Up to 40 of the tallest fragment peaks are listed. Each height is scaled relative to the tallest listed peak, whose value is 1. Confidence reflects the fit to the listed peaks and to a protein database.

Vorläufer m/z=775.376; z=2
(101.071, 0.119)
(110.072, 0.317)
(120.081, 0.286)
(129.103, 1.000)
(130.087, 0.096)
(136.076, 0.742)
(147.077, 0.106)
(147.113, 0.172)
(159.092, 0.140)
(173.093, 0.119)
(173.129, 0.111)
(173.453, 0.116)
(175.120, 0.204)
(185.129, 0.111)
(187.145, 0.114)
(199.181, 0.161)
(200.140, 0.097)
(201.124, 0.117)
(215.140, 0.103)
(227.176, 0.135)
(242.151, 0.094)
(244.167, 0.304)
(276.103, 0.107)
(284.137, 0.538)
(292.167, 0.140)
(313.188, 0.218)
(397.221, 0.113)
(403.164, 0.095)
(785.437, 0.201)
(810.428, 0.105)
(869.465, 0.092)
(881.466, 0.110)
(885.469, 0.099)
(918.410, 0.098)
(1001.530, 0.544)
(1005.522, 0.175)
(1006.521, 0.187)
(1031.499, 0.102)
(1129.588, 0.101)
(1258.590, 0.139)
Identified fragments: 101.07 (imm. Q), 110.07 (imm. H), 120.08 (imm. F), 136.08 (imm. Y), 147.08 (y1), 159.09 (imm. W), 284.14 (y2), 292.17 (b2), 397.22 (y3), 810.43 (y7), 881.47 (y8), 1258.59 (y11)
Peptide: YKDDFAGGIWIHQ
Estimated confidence: 99%
Modifications: none; Theoretical neutral mass: 1548.7361 Da; Backbone bonds with an ion: 6 of 12; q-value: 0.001; Measured neutral mass: 1548.737 Da; Peptide ends: one end was not made by the enzyme; Stretches of unproven order: Y1-K2, D3-F5, G7-W10

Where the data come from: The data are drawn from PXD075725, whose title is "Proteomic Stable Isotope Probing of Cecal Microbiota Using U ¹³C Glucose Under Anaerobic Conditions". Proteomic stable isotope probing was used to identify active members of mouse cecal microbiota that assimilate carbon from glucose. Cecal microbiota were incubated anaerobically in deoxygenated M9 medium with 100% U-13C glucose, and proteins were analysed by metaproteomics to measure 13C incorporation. The sample: organism: mouse cecal microbiota; treatment: 100% U-13C glucose labelling; medium: deoxygenated M9 medium with 0.3 g/L sodium thioglycolate; setting: anaerobic incubation. Digestion enzyme: trypsin. Data were collected with HCD fragmentation on Orbitrap Fusion Lumos.